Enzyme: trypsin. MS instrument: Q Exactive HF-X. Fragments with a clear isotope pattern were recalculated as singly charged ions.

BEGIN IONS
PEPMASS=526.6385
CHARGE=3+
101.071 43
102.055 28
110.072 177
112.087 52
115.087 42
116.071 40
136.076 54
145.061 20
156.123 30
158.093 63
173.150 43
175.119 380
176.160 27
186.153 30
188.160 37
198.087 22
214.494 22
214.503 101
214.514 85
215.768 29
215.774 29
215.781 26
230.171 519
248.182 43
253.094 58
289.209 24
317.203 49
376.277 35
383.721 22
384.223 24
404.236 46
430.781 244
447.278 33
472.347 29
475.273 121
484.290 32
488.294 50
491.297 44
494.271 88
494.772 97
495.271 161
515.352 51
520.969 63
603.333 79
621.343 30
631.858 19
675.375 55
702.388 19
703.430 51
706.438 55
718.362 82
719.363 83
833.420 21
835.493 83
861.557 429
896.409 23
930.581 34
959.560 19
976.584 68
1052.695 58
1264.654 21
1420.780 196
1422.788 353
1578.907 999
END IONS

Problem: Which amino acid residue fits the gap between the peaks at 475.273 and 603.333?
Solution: The gap amounts to 128.060; the matching residue is glutamine (Q) at residue mass 128.059.

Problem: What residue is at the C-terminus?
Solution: R (arginine).

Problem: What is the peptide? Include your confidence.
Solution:
1. (tmt)-SSAQN(deam)GSALK(tmt)R [99%]

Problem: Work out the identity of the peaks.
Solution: tag ion at 230.171, y1 at 175.119, y6^2 at 430.781, b3 at 475.273, b5 at 718.362, b4 at 603.333, y1-NH3 at 158.093, precursor-NH3^3 at 520.969, Imm-R-NH3 at 112.087, y2-NH3 at 515.352, y7^2 at 488.294, b1 at 317.203, b2 at 404.236, Imm-Q at 101.071, a3 at 447.278, a1 at 289.209

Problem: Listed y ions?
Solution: y1, y6 and y7.

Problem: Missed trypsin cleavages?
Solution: The number of missed sites is 1: after K10.

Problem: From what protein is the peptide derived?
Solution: Serine/threonine-protein kinase MRCK alpha (CDC42BPA, Q5VT25), residues 1638 to 1648.